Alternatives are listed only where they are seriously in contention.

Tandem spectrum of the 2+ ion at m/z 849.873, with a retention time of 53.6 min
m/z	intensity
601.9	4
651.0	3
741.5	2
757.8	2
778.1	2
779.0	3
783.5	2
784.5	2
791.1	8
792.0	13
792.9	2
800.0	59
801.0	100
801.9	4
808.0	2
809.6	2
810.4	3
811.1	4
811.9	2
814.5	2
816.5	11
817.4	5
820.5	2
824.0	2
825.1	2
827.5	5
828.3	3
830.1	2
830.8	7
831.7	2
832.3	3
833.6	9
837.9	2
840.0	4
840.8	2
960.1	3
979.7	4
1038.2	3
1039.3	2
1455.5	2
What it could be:
- ALDVS(ph)ASDEEMARPK (confidence 45%)
- ALDVSAS(ph)DEEMARPK (confidence 40%)
Organism: Mus musculus; Observed mass: 1697.731 Da
Assignments (first sequence): 814.5: y14++, 1455.5: b13, 601.9: y11-H3PO4++, 741.5: b8-H3PO4, 801.0: precursor-H3PO4++

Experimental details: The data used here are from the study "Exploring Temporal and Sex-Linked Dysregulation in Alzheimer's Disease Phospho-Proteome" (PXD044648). organism=Mus musculus. Conditions of this sample: material: hippocampus; time: 9 months of age; extract: TiO2-enriched phosphopeptides. Digestion of the proteins employed trypsin. MS instrument: LTQ Orbitrap Elite | fragmentation: CID. Low-resolution MS/MS; allow 0.5 m/z on fragment masses.